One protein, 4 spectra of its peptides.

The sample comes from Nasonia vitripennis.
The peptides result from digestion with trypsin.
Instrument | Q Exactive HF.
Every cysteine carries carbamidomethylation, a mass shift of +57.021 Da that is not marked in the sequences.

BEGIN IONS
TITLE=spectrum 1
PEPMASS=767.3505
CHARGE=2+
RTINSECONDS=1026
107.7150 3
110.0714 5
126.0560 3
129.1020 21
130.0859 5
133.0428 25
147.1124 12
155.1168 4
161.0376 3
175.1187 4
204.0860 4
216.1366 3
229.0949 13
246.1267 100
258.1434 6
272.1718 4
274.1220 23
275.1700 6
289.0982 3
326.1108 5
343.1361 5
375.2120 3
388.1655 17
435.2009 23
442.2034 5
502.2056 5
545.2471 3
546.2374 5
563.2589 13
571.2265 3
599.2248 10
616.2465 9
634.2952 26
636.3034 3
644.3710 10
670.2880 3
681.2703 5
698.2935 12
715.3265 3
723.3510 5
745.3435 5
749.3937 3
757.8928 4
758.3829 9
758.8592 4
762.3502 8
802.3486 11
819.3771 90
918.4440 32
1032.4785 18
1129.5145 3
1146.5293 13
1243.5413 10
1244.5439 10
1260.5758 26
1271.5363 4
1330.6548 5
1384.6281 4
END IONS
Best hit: CINNNVGQAQCQK
Estimated confidence: 99%
Ions assigned: y1-H2O (129.1020); y1-NH3 (130.0859); a1 (133.0428); y1 (147.1124); NN internal (229.0949); a2 (246.1267); y2-NH3 (258.1434); b2 (274.1220); y2 (275.1700); QC internal (289.0982); NNN internal (343.1361); b3 (388.1655); y3 (435.2009); NNNV internal (442.2034); b4 (502.2056); y4-H2O (545.2471); y4-NH3 (546.2374); y4 (563.2589); b5-NH3 (599.2248); b5 (616.2465); y5 (634.2952); b6-NH3 (698.2935); b6 (715.3265); y6 (762.3502); y7-NH3 (802.3486); y7 (819.3771); y8 (918.4440); y9 (1032.4785); y10-NH3 (1129.5145); y10 (1146.5293); y11-NH3 (1243.5413); y11-NH3 isotope (1244.5439); y11 (1260.5758)

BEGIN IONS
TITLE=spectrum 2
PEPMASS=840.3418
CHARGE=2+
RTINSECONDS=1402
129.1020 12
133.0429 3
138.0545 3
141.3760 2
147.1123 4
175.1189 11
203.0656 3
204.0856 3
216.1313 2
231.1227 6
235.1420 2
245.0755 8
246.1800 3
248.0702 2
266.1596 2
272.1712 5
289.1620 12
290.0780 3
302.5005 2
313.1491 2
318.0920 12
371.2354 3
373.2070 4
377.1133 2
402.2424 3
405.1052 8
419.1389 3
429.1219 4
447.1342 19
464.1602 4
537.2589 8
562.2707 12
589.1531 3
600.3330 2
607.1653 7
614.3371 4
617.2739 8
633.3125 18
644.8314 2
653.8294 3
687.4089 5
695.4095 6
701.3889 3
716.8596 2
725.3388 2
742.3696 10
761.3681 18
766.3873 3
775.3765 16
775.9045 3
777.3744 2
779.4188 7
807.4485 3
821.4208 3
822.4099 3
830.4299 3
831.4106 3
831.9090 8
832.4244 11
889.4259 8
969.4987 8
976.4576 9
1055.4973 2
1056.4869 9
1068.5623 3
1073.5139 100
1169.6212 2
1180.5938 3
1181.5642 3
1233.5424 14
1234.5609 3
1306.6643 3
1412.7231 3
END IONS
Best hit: SDDECPSQQACINR
Estimated confidence: 99%
Ions assigned: imm C(cam) (133.0429); y1 (175.1189); b2 (203.0656); DE internal (245.0755); y2 (289.1620); EC internal (290.0780); PSQ internal (313.1491); b3 (318.0920); y3 (402.2424); DEC internal (405.1052); a4 (419.1389); b4-H2O (429.1219); b4 (447.1342); y9++ (537.2589); y4 (562.2707); b5-H2O (589.1531); b5 (607.1653); y10++ (617.2739); y5 (633.3125); y6 (761.3681); y7 (889.4259); y8 (976.4576); y9-H2O (1055.4973); y9-NH3 (1056.4869); y9 (1073.5139); y10 (1233.5424)

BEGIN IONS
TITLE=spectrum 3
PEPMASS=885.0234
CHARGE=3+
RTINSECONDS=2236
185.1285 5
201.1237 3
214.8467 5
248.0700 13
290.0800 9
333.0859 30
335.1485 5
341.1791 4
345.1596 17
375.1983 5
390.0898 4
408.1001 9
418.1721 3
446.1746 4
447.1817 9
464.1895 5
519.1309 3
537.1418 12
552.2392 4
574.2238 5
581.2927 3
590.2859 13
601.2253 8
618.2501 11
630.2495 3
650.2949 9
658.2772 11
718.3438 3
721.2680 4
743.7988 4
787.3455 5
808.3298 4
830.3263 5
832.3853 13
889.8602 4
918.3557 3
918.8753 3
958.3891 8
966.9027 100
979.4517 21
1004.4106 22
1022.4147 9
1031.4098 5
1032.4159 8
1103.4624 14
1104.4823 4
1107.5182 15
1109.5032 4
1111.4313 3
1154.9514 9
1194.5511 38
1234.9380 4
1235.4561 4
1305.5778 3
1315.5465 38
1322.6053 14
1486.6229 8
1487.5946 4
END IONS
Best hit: AICSCEPGYEGNPDVGCHSVECR
Estimated confidence: 99%
Ions assigned: b2 (185.1285); CS internal (248.0700); CE internal (290.0800); y2 (335.1485); b3 (345.1596); CSC-H2O internal (390.0898); CSC internal (408.1001); y3-H2O (446.1746); y3 (464.1895); CSCE internal (537.1418); y9++ (552.2392); PGYEGN internal (618.2501); y5 (650.2949); y11++ (658.2772); b6 (721.2680); y13++ (743.7988); y6 (787.3455); y14++ (808.3298); y15++ (889.8602); y17-NH3++ (958.3891); y17++ (966.9027); y8 (1004.4106); y18-H2O++ (1022.4147); y18++ (1031.4098); y9 (1103.4624); y19++ (1111.4313); y20++ (1154.9514); y11 (1315.5465); y13 (1486.6229)
Probable second peptide in the scan: CGDLQSQFNQSQAER, 2+, precursor 884.39. Ions: b3 (333.0859); y3 (375.1983); b5 (574.2238); y5 (590.2859); y6 (718.3438); y7 (832.3853); y8 (979.4517); y9 (1107.5182); y10 (1194.5511); y11 (1322.6053)

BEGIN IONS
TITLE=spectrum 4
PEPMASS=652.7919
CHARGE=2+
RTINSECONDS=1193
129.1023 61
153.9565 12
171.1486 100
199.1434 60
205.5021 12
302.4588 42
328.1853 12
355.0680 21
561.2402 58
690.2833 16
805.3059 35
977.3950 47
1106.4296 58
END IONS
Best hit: VVETADEPECR
Estimated confidence: 99%
Ions assigned: a2 (171.1486); b2 (199.1434); b3 (328.1853); y4 (561.2402); y5 (690.2833); y6 (805.3059); y8 (977.3950); y9 (1106.4296)

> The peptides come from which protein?
Dumpy (A0A7M7QVF9).